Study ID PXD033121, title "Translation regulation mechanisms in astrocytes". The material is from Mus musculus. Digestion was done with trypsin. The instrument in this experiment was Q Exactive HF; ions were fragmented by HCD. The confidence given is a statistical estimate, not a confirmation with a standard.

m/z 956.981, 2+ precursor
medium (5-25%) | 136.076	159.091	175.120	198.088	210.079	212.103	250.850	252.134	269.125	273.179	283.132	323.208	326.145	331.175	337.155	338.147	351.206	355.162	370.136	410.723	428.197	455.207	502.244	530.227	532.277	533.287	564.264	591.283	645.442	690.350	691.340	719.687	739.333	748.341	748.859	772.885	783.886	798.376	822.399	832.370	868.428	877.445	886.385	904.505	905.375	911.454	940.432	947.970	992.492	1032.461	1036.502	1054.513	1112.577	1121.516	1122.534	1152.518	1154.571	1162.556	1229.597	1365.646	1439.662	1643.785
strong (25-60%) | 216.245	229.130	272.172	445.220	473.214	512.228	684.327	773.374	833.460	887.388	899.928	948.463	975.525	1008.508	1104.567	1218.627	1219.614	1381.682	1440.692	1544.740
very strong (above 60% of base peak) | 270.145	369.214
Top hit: [+42.0106]-INVYYNEAAGNKYVPR (confidence 0.80)
Ions assigned: y1 175.120; y2 272.172; y7 833.460; y8 904.505; y9 975.525; y10 1104.567; y11 1218.627; y12 1381.682; y12(2+) 691.340; y13 1544.740; y13(2+) 772.885; y14 1643.785; y14(2+) 822.399; b2 270.145; b3 369.214; b4 532.277; b2-H2O 252.134; b3-H2O 351.206; parent-H2O(2+) 947.970; parent-NH3(2+) 948.463; imm. Y 136.076